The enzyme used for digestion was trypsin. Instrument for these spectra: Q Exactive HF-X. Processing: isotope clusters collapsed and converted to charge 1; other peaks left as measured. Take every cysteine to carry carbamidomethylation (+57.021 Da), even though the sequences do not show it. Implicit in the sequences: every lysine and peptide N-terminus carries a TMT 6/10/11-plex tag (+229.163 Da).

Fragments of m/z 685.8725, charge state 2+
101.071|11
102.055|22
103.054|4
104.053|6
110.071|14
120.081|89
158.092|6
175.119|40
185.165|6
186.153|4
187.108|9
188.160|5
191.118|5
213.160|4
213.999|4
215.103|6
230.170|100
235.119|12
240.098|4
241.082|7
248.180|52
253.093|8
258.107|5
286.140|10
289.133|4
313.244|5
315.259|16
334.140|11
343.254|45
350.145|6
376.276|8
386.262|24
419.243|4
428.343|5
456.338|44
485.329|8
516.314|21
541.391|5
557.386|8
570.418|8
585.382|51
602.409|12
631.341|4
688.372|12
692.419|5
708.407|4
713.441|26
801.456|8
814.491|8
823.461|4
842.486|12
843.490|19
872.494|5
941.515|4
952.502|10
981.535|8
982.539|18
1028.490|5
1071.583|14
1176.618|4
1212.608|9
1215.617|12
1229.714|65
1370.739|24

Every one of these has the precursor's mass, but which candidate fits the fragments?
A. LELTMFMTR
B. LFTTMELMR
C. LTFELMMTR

LFTTMELMR, option B. In terms of matched b and y ions, the counts are 4 for A, 7 for B and 3 for C.

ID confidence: 0.98
Assignments: y1 +R at 175.119, y3 +LM at 419.243, y8 at 1028.490, b1 +L at 343.254, b4 +FTT at 692.419, b5 +M at 823.461, b6 +E at 952.502, y1-NH3 at 158.092, y2-NH3 at 289.133, a1 at 315.259, parent at 1370.739, imm(E) at 102.055, imm(M) at 104.053, imm(F) at 120.081, intact tag at 230.170